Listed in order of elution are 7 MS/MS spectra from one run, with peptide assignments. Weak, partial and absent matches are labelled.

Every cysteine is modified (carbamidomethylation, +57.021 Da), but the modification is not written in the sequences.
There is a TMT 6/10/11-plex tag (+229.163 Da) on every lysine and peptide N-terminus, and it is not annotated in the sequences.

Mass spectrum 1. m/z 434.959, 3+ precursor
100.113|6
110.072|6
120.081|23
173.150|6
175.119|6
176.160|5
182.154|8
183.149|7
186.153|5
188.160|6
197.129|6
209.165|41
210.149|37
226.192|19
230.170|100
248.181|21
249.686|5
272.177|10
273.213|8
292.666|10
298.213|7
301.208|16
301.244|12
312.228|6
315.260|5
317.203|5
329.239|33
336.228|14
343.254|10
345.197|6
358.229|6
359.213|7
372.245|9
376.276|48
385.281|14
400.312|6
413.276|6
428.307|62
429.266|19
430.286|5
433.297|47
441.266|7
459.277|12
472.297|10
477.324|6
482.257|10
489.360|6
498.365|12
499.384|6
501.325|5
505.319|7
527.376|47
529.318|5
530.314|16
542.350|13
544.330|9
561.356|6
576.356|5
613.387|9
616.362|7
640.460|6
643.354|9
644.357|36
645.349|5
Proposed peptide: VVVITQGK via the M+1 peak 0.99
Theoretical neutral mass: 1300.8484 Da; Neutral mass: 1301.855 Da (M+1 peak)
Ions assigned:
100.113|6 n/a
110.072|6 n/a
120.081|23 n/a
173.150|6 n/a
175.119|6 n/a
176.160|5 n/a
182.154|8 n/a
183.149|7 n/a
186.153|5 n/a
188.160|6 n/a
197.129|6 n/a
209.165|41 n/a
210.149|37 n/a
226.192|19 n/a
230.170|100 tag ion
248.181|21 n/a
249.686|5 n/a
272.177|10 n/a
273.213|8 n/a
292.666|10 n/a
298.213|7 n/a
301.208|16 n/a
301.244|12 a1+
312.228|6 int VVI
315.260|5 n/a
317.203|5 n/a
329.239|33 b1+
336.228|14 n/a
343.254|10 n/a
345.197|6 n/a
358.229|6 n/a
359.213|7 n/a
372.245|9 n/a
376.276|48 y1+
385.281|14 n/a
400.312|6 a2+
413.276|6 int VVIT
428.307|62 b2+
429.266|19 y6-NH3++
430.286|5 n/a
433.297|47 y2+
441.266|7 n/a
459.277|12 n/a
472.297|10 n/a
477.324|6 n/a
482.257|10 n/a
489.360|6 n/a
498.365|12 n/a
499.384|6 a3+
501.325|5 n/a
505.319|7 n/a
527.376|47 b3+
529.318|5 n/a
530.314|16 n/a
542.350|13 n/a
544.330|9 y3-NH3+
561.356|6 y3+
576.356|5 n/a
613.387|9 n/a
616.362|7 n/a
640.460|6 b4+
643.354|9 n/a
644.357|36 n/a
645.349|5 n/a

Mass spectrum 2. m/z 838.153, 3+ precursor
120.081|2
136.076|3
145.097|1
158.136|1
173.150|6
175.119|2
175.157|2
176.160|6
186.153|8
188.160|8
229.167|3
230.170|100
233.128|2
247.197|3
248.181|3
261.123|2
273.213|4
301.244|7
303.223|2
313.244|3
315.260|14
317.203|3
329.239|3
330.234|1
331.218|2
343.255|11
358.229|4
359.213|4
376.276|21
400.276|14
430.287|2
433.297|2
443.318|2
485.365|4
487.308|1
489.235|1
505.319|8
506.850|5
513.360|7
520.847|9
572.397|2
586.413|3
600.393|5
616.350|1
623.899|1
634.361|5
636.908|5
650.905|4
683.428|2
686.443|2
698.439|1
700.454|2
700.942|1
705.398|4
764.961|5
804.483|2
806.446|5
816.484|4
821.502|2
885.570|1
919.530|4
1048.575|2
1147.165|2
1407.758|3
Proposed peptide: IGLSM[+15.9949]KPYVELTAEEK via the M+1 peak 0.99
Theoretical neutral mass: 2510.4274 Da; Neutral mass: 2511.437 Da (M+1 peak)
Ions assigned:
120.081|2 n/a
136.076|3 imm. Y
145.097|1 n/a
158.136|1 n/a
173.150|6 n/a
175.119|2 n/a
175.157|2 n/a
176.160|6 n/a
186.153|8 n/a
188.160|8 n/a
229.167|3 n/a
230.170|100 tag ion
233.128|2 n/a
247.197|3 n/a
248.181|3 n/a
261.123|2 n/a
273.213|4 n/a
301.244|7 n/a
303.223|2 n/a
313.244|3 n/a
315.260|14 a1+
317.203|3 n/a
329.239|3 n/a
330.234|1 n/a
331.218|2 n/a
343.255|11 b1+
358.229|4 n/a
359.213|4 n/a
376.276|21 y1+
400.276|14 b2+
430.287|2 n/a
433.297|2 n/a
443.318|2 n/a
485.365|4 a3+
487.308|1 y2-H2O+
489.235|1 int PYVE
505.319|8 y2+
506.850|5 n/a
513.360|7 b3+
520.847|9 n/a
572.397|2 a4+
586.413|3 n/a
600.393|5 b4+
616.350|1 y3-H2O+
623.899|1 n/a
634.361|5 y3+
636.908|5 n/a
650.905|4 n/a
683.428|2 b5-CH4SO+
686.443|2 n/a
698.439|1 n/a
700.454|2 n/a
700.942|1 n/a
705.398|4 y4+
764.961|5 n/a
804.483|2 n/a
806.446|5 y5+
816.484|4 precursor-CH4SO+++
821.502|2 n/a
885.570|1 n/a
919.530|4 y6+
1048.575|2 y7+
1147.165|2 n/a
1407.758|3 y10+

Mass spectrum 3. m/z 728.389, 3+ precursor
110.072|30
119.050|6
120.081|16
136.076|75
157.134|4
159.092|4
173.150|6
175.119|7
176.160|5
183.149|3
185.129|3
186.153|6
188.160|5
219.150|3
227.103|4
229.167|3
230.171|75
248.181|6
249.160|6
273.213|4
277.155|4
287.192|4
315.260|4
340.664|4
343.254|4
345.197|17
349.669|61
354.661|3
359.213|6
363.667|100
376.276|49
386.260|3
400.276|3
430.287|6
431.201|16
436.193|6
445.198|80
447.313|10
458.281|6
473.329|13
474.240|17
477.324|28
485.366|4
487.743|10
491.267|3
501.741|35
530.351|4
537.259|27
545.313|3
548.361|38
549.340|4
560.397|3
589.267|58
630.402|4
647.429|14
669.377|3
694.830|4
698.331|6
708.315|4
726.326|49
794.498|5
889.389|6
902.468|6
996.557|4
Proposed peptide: EDDHYLALSDFVATK via the M+1 peak 0.99
Theoretical neutral mass: 2181.1359 Da; Neutral mass: 2182.145 Da (M+1 peak)
Ions assigned:
110.072|30 imm. H
119.050|6 n/a
120.081|16 imm. F
136.076|75 imm. Y
157.134|4 int LA-CO
159.092|4 n/a
173.150|6 n/a
175.119|7 n/a
176.160|5 n/a
183.149|3 n/a
185.129|3 int LA
186.153|6 n/a
188.160|5 n/a
219.150|3 n/a
227.103|4 n/a
229.167|3 n/a
230.171|75 tag ion
248.181|6 n/a
249.160|6 int YL-CO
273.213|4 n/a
277.155|4 int YL
287.192|4 n/a
315.260|4 n/a
340.664|4 n/a
343.254|4 n/a
345.197|17 n/a
349.669|61 n/a
354.661|3 b4-H2O++
359.213|6 b1+
363.667|100 b4++
376.276|49 y1+
386.260|3 n/a
400.276|3 n/a
430.287|6 n/a
431.201|16 n/a
436.193|6 b5-H2O++
445.198|80 b5++
447.313|10 n/a
458.281|6 n/a
473.329|13 n/a
474.240|17 b2+
477.324|28 y2+
485.366|4 n/a
487.743|10 n/a
491.267|3 n/a
501.741|35 b6++
530.351|4 y3-H2O+
537.259|27 b7++
545.313|3 n/a
548.361|38 y3+
549.340|4 n/a
560.397|3 n/a
589.267|58 b3+
630.402|4 y4-NH3+
647.429|14 y4+
669.377|3 n/a
694.830|4 b10++
698.331|6 a4+
708.315|4 b4-H2O+
726.326|49 b4+
794.498|5 y5+
889.389|6 b5+
902.468|6 n/a
996.557|4 y7+

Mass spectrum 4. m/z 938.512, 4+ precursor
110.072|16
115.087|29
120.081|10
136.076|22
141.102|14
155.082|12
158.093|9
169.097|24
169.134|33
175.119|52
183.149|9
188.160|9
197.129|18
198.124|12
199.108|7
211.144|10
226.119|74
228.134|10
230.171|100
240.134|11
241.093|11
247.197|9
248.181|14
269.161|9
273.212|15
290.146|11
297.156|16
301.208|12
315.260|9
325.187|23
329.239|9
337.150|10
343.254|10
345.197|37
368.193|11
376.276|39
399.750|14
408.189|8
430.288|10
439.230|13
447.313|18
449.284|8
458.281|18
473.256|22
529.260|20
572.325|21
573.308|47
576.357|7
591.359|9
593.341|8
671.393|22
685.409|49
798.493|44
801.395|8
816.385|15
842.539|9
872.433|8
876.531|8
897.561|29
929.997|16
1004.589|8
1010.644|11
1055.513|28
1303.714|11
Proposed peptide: QDVLLVLNGSAPVQPAGAAAAAPQPQPAAPSAAAEDR via the M+2 peak 0.80 / something unlisted 0.20
Neutral mass: 3750.019 Da (M+2 peak)
Ions assigned:
110.072|16 n/a
115.087|29 n/a
120.081|10 n/a
136.076|22 n/a
141.102|14 n/a
155.082|12 n/a
158.093|9 y1-NH3+
169.097|24 n/a
169.134|33 n/a
175.119|52 y1+
183.149|9 n/a
188.160|9 n/a
197.129|18 n/a
198.124|12 n/a
199.108|7 n/a
211.144|10 n/a
226.119|74 int PAG
228.134|10 n/a
230.171|100 tag ion
240.134|11 int AAP
241.093|11 n/a
247.197|9 n/a
248.181|14 n/a
269.161|9 n/a
273.212|15 n/a
290.146|11 y2+
297.156|16 int QPA
301.208|12 n/a
315.260|9 n/a
325.187|23 int PVQ
329.239|9 n/a
337.150|10 n/a
343.254|10 n/a
345.197|37 n/a
368.193|11 int AAPQ
376.276|39 n/a
399.750|14 n/a
408.189|8 n/a
430.288|10 n/a
439.230|13 int PAGAAA
447.313|18 n/a
449.284|8 n/a
458.281|18 n/a
473.256|22 b2+
529.260|20 n/a
572.325|21 b3+
573.308|47 n/a
576.357|7 n/a
591.359|9 n/a
593.341|8 n/a
671.393|22 n/a
685.409|49 b4+
798.493|44 b5+
801.395|8 n/a
816.385|15 y8+
842.539|9 n/a
872.433|8 n/a
876.531|8 n/a
897.561|29 b6+
929.997|16 n/a
1004.589|8 n/a
1010.644|11 b7+
1055.513|28 y11+
1303.714|11 n/a

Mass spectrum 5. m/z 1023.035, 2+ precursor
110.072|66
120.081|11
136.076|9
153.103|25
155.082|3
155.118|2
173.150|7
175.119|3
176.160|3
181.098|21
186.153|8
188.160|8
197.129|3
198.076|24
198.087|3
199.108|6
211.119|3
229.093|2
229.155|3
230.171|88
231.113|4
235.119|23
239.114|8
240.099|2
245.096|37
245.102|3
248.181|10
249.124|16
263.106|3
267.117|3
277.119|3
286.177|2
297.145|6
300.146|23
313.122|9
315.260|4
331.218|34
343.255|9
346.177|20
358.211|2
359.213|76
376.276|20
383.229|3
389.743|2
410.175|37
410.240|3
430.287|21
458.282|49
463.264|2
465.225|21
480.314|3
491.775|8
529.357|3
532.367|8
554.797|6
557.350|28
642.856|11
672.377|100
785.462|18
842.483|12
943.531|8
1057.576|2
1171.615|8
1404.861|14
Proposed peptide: EVVDIGTGGNLLTHPM[+15.9949]F 0.99
Theoretical neutral mass: 2044.0502 Da; Neutral mass: 2044.055 Da
Ions assigned:
110.072|66 imm. H
120.081|11 imm. F
136.076|9 n/a
153.103|25 n/a
155.082|3 n/a
155.118|2 n/a
173.150|7 n/a
175.119|3 n/a
176.160|3 n/a
181.098|21 n/a
186.153|8 n/a
188.160|8 n/a
197.129|3 n/a
198.076|24 n/a
198.087|3 n/a
199.108|6 n/a
211.119|3 int TH-CO
229.093|2 int GGN
229.155|3 n/a
230.171|88 tag ion
231.113|4 n/a
235.119|23 int HP
239.114|8 int TH
240.099|2 n/a
245.096|37 int PM[+15.9949]
245.102|3 n/a
248.181|10 n/a
249.124|16 y2-CH4SO+
263.106|3 n/a
267.117|3 n/a
277.119|3 n/a
286.177|2 n/a
297.145|6 n/a
300.146|23 n/a
313.122|9 y2+
315.260|4 n/a
331.218|34 a1+
343.255|9 n/a
346.177|20 y3-CH4SO+
358.211|2 n/a
359.213|76 b1+
376.276|20 n/a
383.229|3 n/a
389.743|2 n/a
410.175|37 y3+
410.240|3 n/a
430.287|21 a2+
458.282|49 b2+
463.264|2 n/a
465.225|21 n/a
480.314|3 n/a
491.775|8 n/a
529.357|3 a3+
532.367|8 n/a
554.797|6 n/a
557.350|28 b3+
642.856|11 n/a
672.377|100 b4+
785.462|18 b5+
842.483|12 b6+
943.531|8 b7+
1057.576|2 b9+
1171.615|8 b10+
1404.861|14 n/a

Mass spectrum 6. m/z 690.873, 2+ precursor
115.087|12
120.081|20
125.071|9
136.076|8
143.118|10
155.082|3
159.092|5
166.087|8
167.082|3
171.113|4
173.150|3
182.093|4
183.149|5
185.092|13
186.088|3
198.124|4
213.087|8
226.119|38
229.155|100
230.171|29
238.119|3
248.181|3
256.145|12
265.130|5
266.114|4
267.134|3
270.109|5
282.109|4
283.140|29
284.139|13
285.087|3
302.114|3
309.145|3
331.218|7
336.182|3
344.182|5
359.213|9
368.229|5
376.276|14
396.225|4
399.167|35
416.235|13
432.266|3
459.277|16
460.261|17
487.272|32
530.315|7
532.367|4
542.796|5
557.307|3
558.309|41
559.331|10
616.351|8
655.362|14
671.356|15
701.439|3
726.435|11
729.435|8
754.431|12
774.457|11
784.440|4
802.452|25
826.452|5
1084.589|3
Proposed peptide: EGAAPVPWDPL 0.99
Theoretical neutral mass: 1379.7288 Da; Neutral mass: 1379.731 Da
Ions assigned:
115.087|12 n/a
120.081|20 n/a
125.071|9 n/a
136.076|8 n/a
143.118|10 n/a
155.082|3 n/a
159.092|5 imm. W
166.087|8 n/a
167.082|3 n/a
171.113|4 n/a
173.150|3 n/a
182.093|4 n/a
183.149|5 n/a
185.092|13 n/a
186.088|3 n/a
198.124|4 n/a
213.087|8 n/a
226.119|38 n/a
229.155|100 y2+
230.171|29 tag ion
238.119|3 n/a
248.181|3 n/a
256.145|12 n/a
265.130|5 n/a
266.114|4 n/a
267.134|3 n/a
270.109|5 n/a
282.109|4 n/a
283.140|29 n/a
284.139|13 n/a
285.087|3 n/a
302.114|3 n/a
309.145|3 n/a
331.218|7 a1+
336.182|3 n/a
344.182|5 y3+
359.213|9 b1+
368.229|5 n/a
376.276|14 n/a
396.225|4 n/a
399.167|35 int PWD
416.235|13 b2+
432.266|3 n/a
459.277|16 a3+
460.261|17 n/a
487.272|32 b3+
530.315|7 a4+
532.367|4 n/a
542.796|5 n/a
557.307|3 n/a
558.309|41 b4+
559.331|10 n/a
616.351|8 n/a
655.362|14 b5+
671.356|15 n/a
701.439|3 n/a
726.435|11 a6+
729.435|8 n/a
754.431|12 b6+
774.457|11 n/a
784.440|4 n/a
802.452|25 n/a
826.452|5 n/a
1084.589|3 n/a

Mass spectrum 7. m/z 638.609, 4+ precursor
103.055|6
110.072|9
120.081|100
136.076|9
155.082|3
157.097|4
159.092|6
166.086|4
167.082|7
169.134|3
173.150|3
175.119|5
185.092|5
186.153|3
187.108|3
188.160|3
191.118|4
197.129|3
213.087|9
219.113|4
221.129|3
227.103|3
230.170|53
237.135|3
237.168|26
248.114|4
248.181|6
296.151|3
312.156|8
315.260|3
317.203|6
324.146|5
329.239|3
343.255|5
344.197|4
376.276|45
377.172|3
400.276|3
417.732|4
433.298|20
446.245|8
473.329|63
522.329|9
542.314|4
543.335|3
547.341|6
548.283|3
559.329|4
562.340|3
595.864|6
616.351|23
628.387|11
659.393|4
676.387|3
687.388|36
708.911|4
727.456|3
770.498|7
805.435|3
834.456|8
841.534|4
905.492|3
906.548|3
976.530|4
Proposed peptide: SEIGAFAAPDVVHWAPSLPK via the M+1 peak 0.99
Theoretical neutral mass: 2549.4048 Da; Neutral mass: 2550.407 Da (M+1 peak)
Ions assigned:
103.055|6 n/a
110.072|9 imm. H
120.081|100 imm. F
136.076|9 n/a
155.082|3 n/a
157.097|4 int PS-CO
159.092|6 imm. W
166.086|4 n/a
167.082|7 int PS-H2O
169.134|3 n/a
173.150|3 n/a
175.119|5 n/a
185.092|5 int PS
186.153|3 n/a
187.108|3 n/a
188.160|3 n/a
191.118|4 int AF-CO
197.129|3 n/a
213.087|9 int PD
219.113|4 int AF
221.129|3 n/a
227.103|3 n/a
230.170|53 tag ion
237.135|3 int VH
237.168|26 y2++
248.114|4 n/a
248.181|6 n/a
296.151|3 int HW-CO
312.156|8 int PDV
315.260|3 n/a
317.203|6 b1+
324.146|5 int HW
329.239|3 n/a
343.255|5 n/a
344.197|4 n/a
376.276|45 y1+
377.172|3 n/a
400.276|3 n/a
417.732|4 n/a
433.298|20 n/a
446.245|8 b2+
473.329|63 y2+
522.329|9 n/a
542.314|4 n/a
543.335|3 n/a
547.341|6 n/a
548.283|3 int PDVVH
559.329|4 b3+
562.340|3 n/a
595.864|6 n/a
616.351|23 b4+
628.387|11 n/a
659.393|4 a5+
676.387|3 n/a
687.388|36 b5+
708.911|4 n/a
727.456|3 n/a
770.498|7 y5+
805.435|3 n/a
834.456|8 b6+
841.534|4 y6+
905.492|3 b7+
906.548|3 n/a
976.530|4 b8+

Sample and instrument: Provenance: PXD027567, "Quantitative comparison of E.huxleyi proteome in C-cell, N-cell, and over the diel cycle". Sample from Emiliania huxleyi. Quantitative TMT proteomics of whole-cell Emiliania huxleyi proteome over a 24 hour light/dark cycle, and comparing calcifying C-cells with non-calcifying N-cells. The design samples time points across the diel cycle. The proteins had been digested by trypsin. Tandem mass spectra were obtained on Q Exactive HF by means of HCD fragmentation.